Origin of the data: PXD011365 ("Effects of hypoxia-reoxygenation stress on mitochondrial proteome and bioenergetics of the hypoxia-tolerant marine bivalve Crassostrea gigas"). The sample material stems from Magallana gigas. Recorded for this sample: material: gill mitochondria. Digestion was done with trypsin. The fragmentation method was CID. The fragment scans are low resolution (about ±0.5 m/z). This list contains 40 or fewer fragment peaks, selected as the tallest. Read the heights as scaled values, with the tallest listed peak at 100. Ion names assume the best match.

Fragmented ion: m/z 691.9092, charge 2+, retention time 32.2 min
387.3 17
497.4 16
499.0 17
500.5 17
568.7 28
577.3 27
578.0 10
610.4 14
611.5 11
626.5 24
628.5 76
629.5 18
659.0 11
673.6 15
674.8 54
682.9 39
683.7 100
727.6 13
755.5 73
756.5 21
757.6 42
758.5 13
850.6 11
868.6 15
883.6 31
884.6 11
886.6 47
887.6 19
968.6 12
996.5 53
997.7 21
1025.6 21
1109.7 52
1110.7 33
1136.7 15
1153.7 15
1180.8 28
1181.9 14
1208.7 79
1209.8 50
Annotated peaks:
- y3+ +LVR, 387.3
- y4+ +I, 500.5
- y5+ +Q, 628.5
- y6+ +E, 757.6
- y7+ +E, 886.6
- b4+, 497.4
- b5+ +E, 626.5
- b6+ +E, 755.5
- b7+ +Q, 883.6
- b8+ +I, 996.5
- b8++, 499.0
- b9+ +L, 1109.7
- b10+ +V, 1208.7
- y7-H2O+, 868.6
- y8-NH3+, 1025.6
- y9-NH3+, 1153.7
- a8+, 968.6
- a10+, 1180.8
- precursor-H2O++, 682.9
- y5+ isotope, 629.5
- b6+ isotope, 756.5
- y6+ isotope, 758.5
- b7+ isotope, 884.6
- y7+ isotope, 887.6
- b8+ isotope, 997.7
- b9+ isotope, 1110.7
- b10+ isotope, 1209.8
Possible sequences:
1. VIQREEQILVR (very high)
Molecular formula: C60H107N19O18 | Matched intensity: 73% | Cleavages seen: 7 of 10 | Specificity: one end was not made by the enzyme | Residues the ladder does not order: V1-R4